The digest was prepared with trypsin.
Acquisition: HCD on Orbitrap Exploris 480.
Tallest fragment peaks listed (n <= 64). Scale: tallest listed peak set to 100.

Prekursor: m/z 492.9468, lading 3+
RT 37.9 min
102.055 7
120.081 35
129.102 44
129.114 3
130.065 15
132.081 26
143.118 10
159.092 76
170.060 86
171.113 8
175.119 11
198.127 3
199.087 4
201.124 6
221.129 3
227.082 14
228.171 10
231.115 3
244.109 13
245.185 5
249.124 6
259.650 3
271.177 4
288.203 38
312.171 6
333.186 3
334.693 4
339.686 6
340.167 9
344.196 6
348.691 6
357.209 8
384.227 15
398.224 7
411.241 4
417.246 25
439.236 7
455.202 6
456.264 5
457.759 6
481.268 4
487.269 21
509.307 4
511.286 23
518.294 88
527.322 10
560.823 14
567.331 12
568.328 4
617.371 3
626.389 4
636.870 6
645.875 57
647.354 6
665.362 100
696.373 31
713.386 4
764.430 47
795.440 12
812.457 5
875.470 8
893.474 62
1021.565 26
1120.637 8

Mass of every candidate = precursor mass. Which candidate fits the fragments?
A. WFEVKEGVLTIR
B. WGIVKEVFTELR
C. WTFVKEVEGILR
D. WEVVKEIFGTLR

Candidate B.

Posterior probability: 99%
Matched peaks:
102.055,immonium E
120.081,immonium F
129.114,immonium R
143.118,int(GI-CO)
159.092,immonium W
171.113,int(GI)
175.119,y1
221.129,int(FT-CO)
228.171,int(VK)
231.115,int(FT-H2O)
244.109,b2
249.124,int(FT)
259.650,y4(2+)
271.177,y2-NH3
288.203,y2
333.186,y5(2+)
348.691,b6-NH3(2+)
398.224,b7-NH3(2+)
417.246,y3
456.264,b4
487.269,parent-NH3(3+)
511.286,y8(2+)
518.294,y4
560.823,y9(2+)
567.331,b5-NH3
617.371,y10(2+)
636.870,y11-H2O(2+)
645.875,y11(2+)
647.354,y5-H2O
665.362,y5
696.373,b6-NH3
764.430,y6
795.440,b7-NH3
812.457,b7
875.470,y7-H2O
893.474,y7
1021.565,y8
1120.637,y9